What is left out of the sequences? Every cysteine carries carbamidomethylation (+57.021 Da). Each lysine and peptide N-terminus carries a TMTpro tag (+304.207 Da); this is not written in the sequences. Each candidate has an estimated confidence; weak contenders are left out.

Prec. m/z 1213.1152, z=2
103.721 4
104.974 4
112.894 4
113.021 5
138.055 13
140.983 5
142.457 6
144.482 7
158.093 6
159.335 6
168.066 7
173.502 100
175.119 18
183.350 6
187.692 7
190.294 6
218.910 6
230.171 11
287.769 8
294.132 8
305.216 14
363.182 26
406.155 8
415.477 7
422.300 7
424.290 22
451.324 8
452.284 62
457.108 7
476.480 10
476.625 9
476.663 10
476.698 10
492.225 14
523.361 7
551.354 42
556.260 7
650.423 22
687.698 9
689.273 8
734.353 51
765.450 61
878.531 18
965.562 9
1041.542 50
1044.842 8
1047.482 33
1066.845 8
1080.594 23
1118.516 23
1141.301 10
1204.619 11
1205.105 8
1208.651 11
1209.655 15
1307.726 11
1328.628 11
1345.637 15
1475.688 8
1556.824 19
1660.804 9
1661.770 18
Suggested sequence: FVVDLSDQVAPTDIEEGMR (99%)
Modified residues: only the fixed ones; Chemical formula: C99[13C]7H170N24[15N]2O36S; Monoisotopic mass: 2424.2167 Da; Precursor mass error: -0.4 ppm; Cleavages seen: 14 of 18; Organism: Mus musculus; Residues whose order the peaks leave open: P11-D13, I14-E15, G17-M18
Annotation:
175.12 y1
363.18 y3
492.23 y4
734.35 y6
1047.48 y9
1118.52 y10
1345.64 y12
1660.80 y15
452.28 b1
551.35 b2
650.42 b3
765.45 b4
878.53 b5
965.56 b6
1080.59 b7
1208.65 b8
1307.73 b9
158.09 y1-NH3
1328.63 y12-NH3
424.29 a1
523.36 a2
556.26 int. PTDIE
305.22 cleaved tag
1209.66 b8 iso1

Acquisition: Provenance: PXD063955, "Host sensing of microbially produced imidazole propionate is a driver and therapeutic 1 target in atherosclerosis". Derived from Mus musculus. The peptides come from proteins digested with trypsin. The fragmentation method was HCD, and the measurements were made on Orbitrap Fusion.